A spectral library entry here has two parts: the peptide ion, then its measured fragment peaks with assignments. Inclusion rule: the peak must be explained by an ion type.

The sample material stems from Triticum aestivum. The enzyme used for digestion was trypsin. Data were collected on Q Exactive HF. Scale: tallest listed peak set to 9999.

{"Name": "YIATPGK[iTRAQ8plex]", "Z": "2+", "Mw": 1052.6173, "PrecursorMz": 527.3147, "mz_values": [136.075, 155.081, 173.092, 181.097, 185.128, 199.108, 249.159, 268.165, 277.154, 286.176, 305.210, 348.191, 353.722, 380.234, 433.304, 449.238, 451.315, 508.336, 605.390, 706.435, 759.463, 777.476], "intensity_values": [8437, 416, 1081, 286, 366, 284, 9999, 312, 5541, 240, 976, 1576, 322, 456, 348, 246, 2353, 2527, 8168, 990, 282, 1764], "label": ["Imm-Y", "internal PG", "internal AT", "internal TP-H2O", "internal IA", "internal TP", "a2", "internal IAT-H2O", "b2", "internal IAT", "whole tag", "b3", "y4 2+", "y5-H2O 2+", "y1-H2O", "b4", "y1", "y2", "y3", "y4", "y5-H2O", "y5"]}
Reliability: high

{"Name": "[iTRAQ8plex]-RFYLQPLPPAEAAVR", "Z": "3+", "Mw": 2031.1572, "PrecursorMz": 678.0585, "mz_values": [101.071, 136.075, 141.101, 169.096, 175.119, 298.138, 305.209, 357.199, 386.225, 395.192, 405.726, 416.260, 442.765, 466.229, 506.795, 537.260, 545.302, 555.321, 611.863, 616.337, 713.392, 754.418, 771.438, 792.439, 793.418, 810.445, 856.527, 884.521, 923.522, 984.582, 995.552, 1012.581, 1020.584, 1194.724, 1222.716], "intensity_values": [1346, 3186, 491, 392, 1889, 561, 701, 1044, 472, 523, 3139, 1399, 1311, 682, 9984, 679, 378, 1671, 1273, 737, 3728, 539, 890, 390, 1051, 9999, 1155, 1466, 458, 1193, 385, 4301, 2082, 1887, 1135], "label": ["Imm-Q", "Imm-Y", "internal PA-CO", "internal PA", "y1", "internal PAE", "whole tag", "y7 2+", "b3 2+", "internal PPAE", "y8 2+", "y4", "b4 2+", "internal PPAEA", "b5 2+", "internal PPAEAA", "y5", "b6 2+", "b7 2+", "y6", "y7", "b3-NH3", "b3", "y8-H2O", "y8-NH3", "y8", "a4", "b4", "y9", "a5", "b5-NH3", "b5", "y10", "a7", "b7"]}
Reliability: very high